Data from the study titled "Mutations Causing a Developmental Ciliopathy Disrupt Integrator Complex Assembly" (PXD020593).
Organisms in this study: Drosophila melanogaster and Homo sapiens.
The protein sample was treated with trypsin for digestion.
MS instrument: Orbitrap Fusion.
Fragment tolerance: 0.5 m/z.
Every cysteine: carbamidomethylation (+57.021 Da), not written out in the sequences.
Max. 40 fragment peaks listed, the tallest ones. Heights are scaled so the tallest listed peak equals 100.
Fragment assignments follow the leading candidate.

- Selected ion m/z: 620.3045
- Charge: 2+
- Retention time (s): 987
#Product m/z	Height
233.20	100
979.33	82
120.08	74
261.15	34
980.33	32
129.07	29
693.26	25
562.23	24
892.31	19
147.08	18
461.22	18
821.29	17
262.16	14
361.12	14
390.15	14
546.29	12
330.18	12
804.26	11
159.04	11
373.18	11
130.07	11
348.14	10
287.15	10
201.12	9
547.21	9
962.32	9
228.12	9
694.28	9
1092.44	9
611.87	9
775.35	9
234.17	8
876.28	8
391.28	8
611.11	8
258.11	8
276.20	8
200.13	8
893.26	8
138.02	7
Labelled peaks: 147.08 (y1), 276.20 (y2), 390.15 (y3), 461.22 (y4), 562.23 (y5), 693.26 (y6), 821.29 (y7), 892.31 (y8), 979.33 (y9), 1092.44 (y10), 261.15 (b2), 348.14 (b3), 129.07 (y1-H2O), 258.11 (y2-H2O), 373.18 (y3-NH3), 804.26 (y7-NH3), 962.32 (y9-NH3), 330.18 (b3-H2O), 233.20 (a2), 611.11 (parent-H2O²⁺), 694.28 (y6 isotope), 893.26 (y8 isotope), 980.33 (y9 isotope)
Match: FLSAQMTANEK (99%)
Mods: none; Molecular formula: C53H86N14O18S; Theoretical neutral mass: 1238.5965 Da; Share of listed intensity explained: 69%; Backbone bonds with an ion: 10 of 10; Residues whose order the peaks leave open: none